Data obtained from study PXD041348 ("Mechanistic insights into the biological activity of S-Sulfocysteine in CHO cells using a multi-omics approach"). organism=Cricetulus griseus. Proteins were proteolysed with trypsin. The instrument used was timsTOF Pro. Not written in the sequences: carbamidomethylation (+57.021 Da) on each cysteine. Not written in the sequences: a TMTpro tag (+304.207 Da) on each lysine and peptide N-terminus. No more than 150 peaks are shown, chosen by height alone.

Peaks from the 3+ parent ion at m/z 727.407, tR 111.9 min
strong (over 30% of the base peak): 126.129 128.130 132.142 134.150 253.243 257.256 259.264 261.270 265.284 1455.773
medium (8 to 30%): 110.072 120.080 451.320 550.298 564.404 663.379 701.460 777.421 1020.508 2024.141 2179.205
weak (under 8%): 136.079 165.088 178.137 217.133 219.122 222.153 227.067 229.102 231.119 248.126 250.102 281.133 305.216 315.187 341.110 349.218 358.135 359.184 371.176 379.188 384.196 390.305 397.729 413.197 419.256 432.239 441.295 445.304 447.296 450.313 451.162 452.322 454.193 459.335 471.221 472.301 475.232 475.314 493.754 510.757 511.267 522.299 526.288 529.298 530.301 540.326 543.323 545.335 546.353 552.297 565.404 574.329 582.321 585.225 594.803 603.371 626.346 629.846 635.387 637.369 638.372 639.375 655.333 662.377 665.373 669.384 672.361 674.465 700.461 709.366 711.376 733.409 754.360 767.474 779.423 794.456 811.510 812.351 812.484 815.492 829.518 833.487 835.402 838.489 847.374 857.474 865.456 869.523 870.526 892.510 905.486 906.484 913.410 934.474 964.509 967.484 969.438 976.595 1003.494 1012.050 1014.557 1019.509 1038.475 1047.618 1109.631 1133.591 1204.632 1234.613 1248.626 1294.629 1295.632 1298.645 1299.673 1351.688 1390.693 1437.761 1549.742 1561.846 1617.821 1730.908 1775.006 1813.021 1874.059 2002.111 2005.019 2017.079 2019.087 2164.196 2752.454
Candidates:
* NMLNQDLAFQHIK | 0.99
Elemental formula: C85[13C]14H160N22[15N]4O26S | Theoretical neutral mass: 2179.2069 Da | Explained intensity: 42% | Backbone bonds with an ion: 12 of 12 | Source protein: Lysophospholipase-like protein 1 (Lyplal1, A0A8C2QJB4)
Fragment annotation: 451.320 [y1]; 564.404 [y2]; 701.460 [y3]; 829.518 [y4]; 976.595 [y5]; 1047.618 [y6]; 419.256 [b1]; 550.298 [b2]; 663.379 [b3]; 777.421 [b4]; 905.486 [b5]; 1020.508 [b6]; 1133.591 [b7]; 1204.632 [b8]; 1351.688 [b9]; 865.456 [b12(2+)]; 811.510 [y4-H2O]; 812.484 [y4-NH3]; 1003.494 [b6-NH3]; 522.299 [a2]; 635.387 [a3]; 358.135 [NQD internal]; 471.221 [LNQD internal]; 110.072 [immonium H]; 120.080 [immonium F]; 305.216 [tag ion]; 126.129 [reporter ion]; 128.130 [reporter ion]; 132.142 [reporter ion]; 134.150 [reporter ion]; 452.322 [y1 13C]; 565.404 [y2 13C]; 906.484 [b5 13C]